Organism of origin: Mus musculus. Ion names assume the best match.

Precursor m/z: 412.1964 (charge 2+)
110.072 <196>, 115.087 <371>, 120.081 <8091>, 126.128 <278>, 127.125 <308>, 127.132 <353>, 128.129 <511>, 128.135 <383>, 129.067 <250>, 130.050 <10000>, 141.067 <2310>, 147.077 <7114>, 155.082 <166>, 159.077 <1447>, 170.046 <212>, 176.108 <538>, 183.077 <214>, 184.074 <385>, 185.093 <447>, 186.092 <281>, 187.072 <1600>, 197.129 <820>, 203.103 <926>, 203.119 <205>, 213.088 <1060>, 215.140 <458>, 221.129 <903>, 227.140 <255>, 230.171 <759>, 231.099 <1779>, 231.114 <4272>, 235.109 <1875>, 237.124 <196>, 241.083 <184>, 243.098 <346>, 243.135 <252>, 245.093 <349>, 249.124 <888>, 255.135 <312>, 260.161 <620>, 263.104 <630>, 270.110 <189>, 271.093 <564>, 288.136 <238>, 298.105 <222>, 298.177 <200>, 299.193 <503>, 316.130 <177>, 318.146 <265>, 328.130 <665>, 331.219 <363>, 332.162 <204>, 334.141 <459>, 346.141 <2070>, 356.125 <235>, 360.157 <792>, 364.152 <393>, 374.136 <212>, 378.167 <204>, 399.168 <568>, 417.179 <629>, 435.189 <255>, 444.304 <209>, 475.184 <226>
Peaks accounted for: none
Hits: unassigned
Precursor neutral mass: 822.378 Da